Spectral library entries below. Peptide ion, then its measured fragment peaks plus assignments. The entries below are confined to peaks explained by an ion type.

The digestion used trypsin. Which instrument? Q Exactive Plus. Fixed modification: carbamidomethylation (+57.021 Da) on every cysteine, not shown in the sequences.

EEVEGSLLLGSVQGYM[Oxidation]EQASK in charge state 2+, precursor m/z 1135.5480
229.118 = 6 internal-EV
234.144 = 6 y2+
259.092 = 15 b2+
340.149 = 17 b3-H2O+
358.160 = 7 b3+
433.239 = 7 y4+
469.195 = 6 b4-H2O+
562.284 = 9 y5+
613.247 = 15 b6-H2O+
645.314 = 7 y6-CH4SO+
698.337 = 6 y13-H2O++
726.331 = 23 b7-H2O+
839.415 = 15 b8-H2O+
857.417 = 24 b8+
865.403 = 23 y8-CH4SO+
929.398 = 31 y8+
970.505 = 6 b9+
993.466 = 9 y9-CH4SO+
1040.430 = 20 y9-NH3+
1057.459 = 22 y9+
1156.536 = 17 y10+
1179.560 = 17 y11-CH4SO+
1236.583 = 56 y12-CH4SO+
1243.558 = 22 y11+
1282.570 = 6 y12-H2O+
1300.578 = 100 y12+
1349.658 = 29 y13-CH4SO+
1413.667 = 61 y13+
P(correct): 0.99

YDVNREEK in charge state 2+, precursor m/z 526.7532
84.081 = 17 immonium K-NH3
129.103 = 16 y1-H2O+
130.087 = 14 y1-NH3+
136.076 = 100 immonium Y
147.113 = 18 y1+
251.102 = 13 a2+
258.144 = 13 y2-H2O+
276.156 = 4 y2+
279.098 = 25 b2+
387.708 = 10 y6++
445.221 = 3 y7++
561.296 = 4 y4+
658.321 = 5 y5-NH3+
675.340 = 17 y5+
774.411 = 31 y6+
777.357 = 11 b6+
878.396 = 4 a7+
889.438 = 38 y7+
906.393 = 11 b7+
P(correct): 0.99

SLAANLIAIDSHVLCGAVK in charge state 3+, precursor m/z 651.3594
147.112 = 9 y1+
157.133 = 6 internal-LA-CO
173.128 = 100 a2+
185.128 = 5 internal-LA
186.086 = 10 internal-AN
200.139 = 12 internal-NL-CO
201.122 = 40 b2+
225.097 = 9 internal-SH
228.133 = 11 internal-NL
257.124 = 21 internal-AAN
272.159 = 19 b3+
299.171 = 11 internal-ANL
341.217 = 8 internal-NLI
370.207 = 16 internal-LAAN
412.255 = 5 internal-ANLI
440.211 = 5 b5-NH3+
534.270 = 10 y5+
599.813 = 5 y11++
635.335 = 8 y12++
647.352 = 17 y6+
691.874 = 5 y13++
746.423 = 12 y7+
883.477 = 9 y8+
970.512 = 11 y9+
1085.537 = 23 y10+
1198.624 = 13 y11+
1269.658 = 34 y12+
1382.737 = 7 y13+
P(correct): 0.99